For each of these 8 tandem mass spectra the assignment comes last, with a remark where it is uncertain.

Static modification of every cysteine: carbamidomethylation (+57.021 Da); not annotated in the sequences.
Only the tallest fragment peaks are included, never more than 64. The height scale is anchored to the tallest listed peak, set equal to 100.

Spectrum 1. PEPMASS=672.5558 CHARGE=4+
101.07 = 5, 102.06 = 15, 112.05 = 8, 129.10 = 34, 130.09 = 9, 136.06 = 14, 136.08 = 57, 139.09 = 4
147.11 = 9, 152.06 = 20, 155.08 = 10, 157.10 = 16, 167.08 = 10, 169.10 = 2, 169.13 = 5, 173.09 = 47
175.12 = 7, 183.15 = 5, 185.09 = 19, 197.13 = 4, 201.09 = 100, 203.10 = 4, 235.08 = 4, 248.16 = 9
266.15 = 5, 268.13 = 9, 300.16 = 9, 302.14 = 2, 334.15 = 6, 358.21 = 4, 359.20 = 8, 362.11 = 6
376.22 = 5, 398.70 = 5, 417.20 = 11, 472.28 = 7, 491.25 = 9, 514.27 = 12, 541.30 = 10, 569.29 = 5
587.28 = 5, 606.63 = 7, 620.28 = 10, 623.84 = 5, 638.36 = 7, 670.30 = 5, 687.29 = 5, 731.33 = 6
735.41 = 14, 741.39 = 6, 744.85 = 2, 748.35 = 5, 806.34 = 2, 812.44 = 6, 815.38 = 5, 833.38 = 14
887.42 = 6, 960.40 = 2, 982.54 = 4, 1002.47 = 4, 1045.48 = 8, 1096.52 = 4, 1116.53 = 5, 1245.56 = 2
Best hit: unidentified
Measured neutral mass: 2686.194 Da

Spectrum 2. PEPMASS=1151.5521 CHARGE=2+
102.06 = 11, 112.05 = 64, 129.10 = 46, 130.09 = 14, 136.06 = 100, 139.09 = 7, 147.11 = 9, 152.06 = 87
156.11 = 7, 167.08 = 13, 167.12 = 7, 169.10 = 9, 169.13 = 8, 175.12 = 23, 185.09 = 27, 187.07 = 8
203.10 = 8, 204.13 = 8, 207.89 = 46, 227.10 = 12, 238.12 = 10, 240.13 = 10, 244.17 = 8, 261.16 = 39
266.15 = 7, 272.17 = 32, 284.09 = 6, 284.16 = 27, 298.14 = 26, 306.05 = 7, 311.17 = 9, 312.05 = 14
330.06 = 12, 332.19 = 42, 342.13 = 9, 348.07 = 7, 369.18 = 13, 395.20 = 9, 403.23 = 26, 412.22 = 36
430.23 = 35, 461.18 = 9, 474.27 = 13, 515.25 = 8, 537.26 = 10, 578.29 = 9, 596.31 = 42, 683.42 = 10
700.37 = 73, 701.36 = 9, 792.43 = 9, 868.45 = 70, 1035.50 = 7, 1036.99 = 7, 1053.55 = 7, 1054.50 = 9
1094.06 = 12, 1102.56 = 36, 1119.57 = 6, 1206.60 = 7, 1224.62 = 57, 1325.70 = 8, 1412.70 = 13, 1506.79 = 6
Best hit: KAETPS(ph)PVSTPASTPAPEAAAGGK
Confidence: 0.95
Elemental formula: C95H157N26O38P
Theoretical neutral mass: 2301.0890 Da
Precursor error: +0.3 ppm
Measured neutral mass: 2301.090 Da
Interpreted peaks: imm E at 102.06; y1-H2O+ at 129.10; y1-NH3+ at 130.09; y1+ at 147.11; int PA at 169.10; y2+ at 204.13; int PE at 227.10; y3+ at 261.16; int PAP at 266.15; int PVS at 284.16; int APE at 298.14; b3-H2O+ at 311.17; y4+ at 332.19; int APEA at 369.18; int PAPE at 395.20; y5+ at 403.23; b4-H2O+ at 412.22; b4+ at 430.23; int PS(ph)PV at 461.18; y6+ at 474.27; b6-H3PO4+ at 596.31; y8+ at 700.37; y8+ iso1 at 701.36; b8-H3PO4+ at 792.43; y10+ at 868.45; precursor-H3PO4++ at 1102.56; y14-H2O+ at 1206.60; y14+ at 1224.62; y16+ at 1412.70

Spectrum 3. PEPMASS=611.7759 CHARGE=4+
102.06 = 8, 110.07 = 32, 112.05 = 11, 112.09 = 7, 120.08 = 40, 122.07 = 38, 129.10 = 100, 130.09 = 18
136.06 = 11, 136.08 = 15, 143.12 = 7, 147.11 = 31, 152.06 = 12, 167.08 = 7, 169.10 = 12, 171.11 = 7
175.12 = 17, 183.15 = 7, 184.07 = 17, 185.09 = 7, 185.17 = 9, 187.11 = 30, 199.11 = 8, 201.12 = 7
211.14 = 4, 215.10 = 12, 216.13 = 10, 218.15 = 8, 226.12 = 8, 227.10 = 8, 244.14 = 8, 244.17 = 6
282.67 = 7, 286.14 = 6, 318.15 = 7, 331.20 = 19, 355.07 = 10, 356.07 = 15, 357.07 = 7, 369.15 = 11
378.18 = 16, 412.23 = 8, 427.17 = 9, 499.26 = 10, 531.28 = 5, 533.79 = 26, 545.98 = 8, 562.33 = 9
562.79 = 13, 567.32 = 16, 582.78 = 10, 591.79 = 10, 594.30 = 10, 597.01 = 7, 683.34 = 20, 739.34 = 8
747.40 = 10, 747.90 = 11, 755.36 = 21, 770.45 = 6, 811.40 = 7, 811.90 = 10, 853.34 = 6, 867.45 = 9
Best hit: no peptide assigned
Measured neutral mass: 2443.074 Da

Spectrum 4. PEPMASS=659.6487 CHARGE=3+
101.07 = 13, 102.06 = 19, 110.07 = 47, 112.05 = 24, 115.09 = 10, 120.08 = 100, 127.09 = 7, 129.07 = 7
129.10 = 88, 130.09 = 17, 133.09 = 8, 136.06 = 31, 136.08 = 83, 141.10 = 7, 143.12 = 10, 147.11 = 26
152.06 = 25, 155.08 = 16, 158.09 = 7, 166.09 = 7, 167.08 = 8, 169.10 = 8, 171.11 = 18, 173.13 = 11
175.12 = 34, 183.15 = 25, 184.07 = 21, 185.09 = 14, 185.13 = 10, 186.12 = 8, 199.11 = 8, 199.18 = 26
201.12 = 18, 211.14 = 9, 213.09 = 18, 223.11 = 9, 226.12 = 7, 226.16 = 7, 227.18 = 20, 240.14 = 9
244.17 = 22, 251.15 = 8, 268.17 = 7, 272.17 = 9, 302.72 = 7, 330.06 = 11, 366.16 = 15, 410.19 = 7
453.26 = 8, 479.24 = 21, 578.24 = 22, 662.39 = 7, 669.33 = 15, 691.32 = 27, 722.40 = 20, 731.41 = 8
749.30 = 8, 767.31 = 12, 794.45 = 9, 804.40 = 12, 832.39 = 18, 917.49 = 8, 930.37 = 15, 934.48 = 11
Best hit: NRS(ph)ISEYIPDPMHIPK
Confidence: 0.80
Alternatives: NRSIS(ph)EYIPDPMHIPK 0.15
Positional isomers that this scan does not fully resolve.
Measured neutral mass: 1975.924 Da
Interpreted peaks for the first candidate: imm E at 102.06; imm H at 110.07; y1-H2O+ at 129.10; y1-NH3+ at 130.09; b2++ at 136.08; y1+ at 147.11; y2-H2O+ at 226.16; y2+ at 244.17; int PMH at 366.16; b4-H3PO4+ at 453.26; int PMHI at 479.24; int PDPMH at 578.24; b6-H3PO4+ at 669.33; int PDPMHI at 691.32; y6+ at 722.40; b6-H2O+ at 749.30; b6+ at 767.31; b7-H3PO4+ at 832.39; b7+ at 930.37; y8+ at 934.48

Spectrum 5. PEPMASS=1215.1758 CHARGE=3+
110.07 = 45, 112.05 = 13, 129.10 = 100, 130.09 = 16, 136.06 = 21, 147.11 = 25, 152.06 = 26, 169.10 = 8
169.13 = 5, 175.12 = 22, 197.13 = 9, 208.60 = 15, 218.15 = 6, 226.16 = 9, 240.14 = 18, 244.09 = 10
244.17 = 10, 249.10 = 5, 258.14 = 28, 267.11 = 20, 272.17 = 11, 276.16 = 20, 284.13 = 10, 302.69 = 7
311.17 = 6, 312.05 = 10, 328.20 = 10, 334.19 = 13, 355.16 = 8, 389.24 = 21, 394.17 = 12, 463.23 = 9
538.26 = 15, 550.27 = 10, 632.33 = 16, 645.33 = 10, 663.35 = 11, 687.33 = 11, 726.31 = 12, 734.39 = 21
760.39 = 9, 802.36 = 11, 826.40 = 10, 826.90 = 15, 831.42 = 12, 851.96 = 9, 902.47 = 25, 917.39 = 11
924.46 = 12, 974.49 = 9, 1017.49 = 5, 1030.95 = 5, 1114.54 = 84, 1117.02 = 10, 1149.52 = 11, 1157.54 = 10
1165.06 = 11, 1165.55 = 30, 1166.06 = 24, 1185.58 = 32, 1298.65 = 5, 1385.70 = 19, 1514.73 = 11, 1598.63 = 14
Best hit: AEKKDDDDS(ph)ES(ph)ADEVPVHESLAPDAAQNEIEK picked at isotope +2
Confidence: 0.99
Elemental formula: C143H227N39O68P2
Theoretical neutral mass: 3640.4979 Da
Measured neutral mass: 3642.506 Da (M+2 peak)
Interpreted peaks: imm H at 110.07; y1-H2O+ at 129.10; y1-NH3+ at 130.09; y1+ at 147.11; int AP at 169.10; int VP-CO at 169.13; int VP at 197.13; int NE at 244.09; int HE-H2O at 249.10; y2-H2O+ at 258.14; int HE at 267.11; y2+ at 276.16; int APD at 284.13; b3-H2O+ at 311.17; int PVH at 334.19; int APDA at 355.16; y3+ at 389.24; int PVHE at 463.23; int PVHES at 550.27; y5+ at 632.33; int PVHESL at 663.35; b6+ at 687.33; y6+ at 760.39; b7+ at 802.36; y15++ at 826.40; y15++ iso1 at 826.90; y7+ at 831.42; y8+ at 902.47; b8+ at 917.39; y17++ at 924.46; y9+ at 1017.49; y10+ at 1114.54; y22-H3PO4++ at 1166.06; y11+ at 1185.58; y12+ at 1298.65; y13+ at 1385.70; y14+ at 1514.73

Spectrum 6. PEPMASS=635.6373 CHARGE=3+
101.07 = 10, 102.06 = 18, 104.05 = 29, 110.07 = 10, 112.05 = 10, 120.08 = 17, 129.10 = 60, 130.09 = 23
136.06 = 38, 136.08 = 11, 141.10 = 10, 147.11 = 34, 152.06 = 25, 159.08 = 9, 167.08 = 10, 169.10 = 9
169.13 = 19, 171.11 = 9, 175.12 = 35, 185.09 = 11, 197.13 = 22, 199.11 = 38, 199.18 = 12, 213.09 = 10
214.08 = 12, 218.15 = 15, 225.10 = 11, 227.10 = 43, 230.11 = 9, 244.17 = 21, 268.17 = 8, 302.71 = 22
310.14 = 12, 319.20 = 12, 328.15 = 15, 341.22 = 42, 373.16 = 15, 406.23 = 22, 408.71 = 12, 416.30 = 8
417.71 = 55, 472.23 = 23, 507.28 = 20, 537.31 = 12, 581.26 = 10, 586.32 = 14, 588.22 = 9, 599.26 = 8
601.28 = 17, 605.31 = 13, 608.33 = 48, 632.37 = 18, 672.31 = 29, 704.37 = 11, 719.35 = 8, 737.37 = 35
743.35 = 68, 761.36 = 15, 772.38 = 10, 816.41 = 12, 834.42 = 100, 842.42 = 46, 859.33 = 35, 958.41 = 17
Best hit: SS(ph)PHVEAAVIPETTSTAK
Confidence: 0.75
Alternatives: S(ph)SPHVEAAVIPETTSTAK 0.25
Positional isomers that this scan does not fully resolve.
Measured neutral mass: 1903.890 Da
Interpreted peaks for the first candidate: imm E at 102.06; imm H at 110.07; y1-H2O+ at 129.10; y1-NH3+ at 130.09; y1+ at 147.11; y2+ at 218.15; int PET-H2O at 310.14; y3+ at 319.20; int PET at 328.15; y4+ at 406.23; y8-H2O++ at 408.71; y8++ at 417.71; y5+ at 507.28; y12-NH3++ at 586.32; b5+ at 588.22; int PHVEAA at 605.31; y6+ at 608.33; y7-H2O+ at 719.35; y7+ at 737.37; b8-H3PO4+ at 761.36; y8-H2O+ at 816.41; y8+ at 834.42; b8+ at 859.33; b9+ at 958.41

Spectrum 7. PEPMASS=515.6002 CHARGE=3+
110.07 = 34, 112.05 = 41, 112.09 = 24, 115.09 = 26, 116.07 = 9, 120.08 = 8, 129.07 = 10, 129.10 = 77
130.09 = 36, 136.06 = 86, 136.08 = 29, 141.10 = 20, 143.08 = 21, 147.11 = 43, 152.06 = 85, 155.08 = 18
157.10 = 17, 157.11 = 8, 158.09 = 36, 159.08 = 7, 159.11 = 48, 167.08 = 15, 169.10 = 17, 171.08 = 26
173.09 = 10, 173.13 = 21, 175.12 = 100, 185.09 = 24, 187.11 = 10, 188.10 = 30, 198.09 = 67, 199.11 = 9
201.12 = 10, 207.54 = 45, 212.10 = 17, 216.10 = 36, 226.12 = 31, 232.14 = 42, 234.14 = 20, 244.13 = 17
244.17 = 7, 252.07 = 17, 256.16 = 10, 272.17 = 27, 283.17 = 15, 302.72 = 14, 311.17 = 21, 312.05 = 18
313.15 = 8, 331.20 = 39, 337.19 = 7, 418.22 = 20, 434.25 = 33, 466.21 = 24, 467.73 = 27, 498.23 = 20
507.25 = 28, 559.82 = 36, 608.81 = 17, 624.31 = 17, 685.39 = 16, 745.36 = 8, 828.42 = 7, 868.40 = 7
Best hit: NTIPPRT(ph)PVASPSK
Confidence: 0.90
Alternatives: NTIPPRTPVAS(ph)PSK 0.05
Positional isomers that this scan does not fully resolve.
Elemental formula: C64H110N19O23P
Theoretical neutral mass: 1543.7760 Da
Precursor error: +1.8 ppm
Measured neutral mass: 1543.779 Da
Interpreted peaks for the first candidate: imm R-NH3 at 112.09; y1-H2O+ at 129.10; y1-NH3+ at 130.09; y1+ at 147.11; y3-H2O++ at 157.10; a2+ at 188.10; b2-H2O+ at 198.09; b2+ at 216.10; y2+ at 234.14; b3-H2O+ at 311.17; y3+ at 331.20; y4+ at 418.22; y11-H3PO4++ at 559.82; y11++ at 608.81; y7+ at 685.39

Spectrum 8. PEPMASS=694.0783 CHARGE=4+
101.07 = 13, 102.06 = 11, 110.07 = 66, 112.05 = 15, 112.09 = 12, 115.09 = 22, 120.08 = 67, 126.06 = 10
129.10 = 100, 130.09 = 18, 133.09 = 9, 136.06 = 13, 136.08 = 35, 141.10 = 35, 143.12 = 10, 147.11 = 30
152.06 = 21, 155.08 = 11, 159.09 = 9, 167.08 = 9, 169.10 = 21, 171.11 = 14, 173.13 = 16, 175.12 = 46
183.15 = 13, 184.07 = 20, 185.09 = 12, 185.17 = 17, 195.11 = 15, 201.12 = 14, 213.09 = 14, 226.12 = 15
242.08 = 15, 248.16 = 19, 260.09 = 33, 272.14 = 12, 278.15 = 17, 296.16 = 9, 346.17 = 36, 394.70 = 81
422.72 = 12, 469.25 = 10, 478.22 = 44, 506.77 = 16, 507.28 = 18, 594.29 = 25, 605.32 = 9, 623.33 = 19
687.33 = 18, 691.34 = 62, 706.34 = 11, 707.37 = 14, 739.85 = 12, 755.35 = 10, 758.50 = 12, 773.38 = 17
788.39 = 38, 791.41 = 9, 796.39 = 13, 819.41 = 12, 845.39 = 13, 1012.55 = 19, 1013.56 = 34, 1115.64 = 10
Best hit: not identified
Measured neutral mass: 2772.284 Da

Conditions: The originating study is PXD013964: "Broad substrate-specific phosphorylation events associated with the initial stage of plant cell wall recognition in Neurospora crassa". Organism of origin: Neurospora crassa. Instrument = Q Exactive.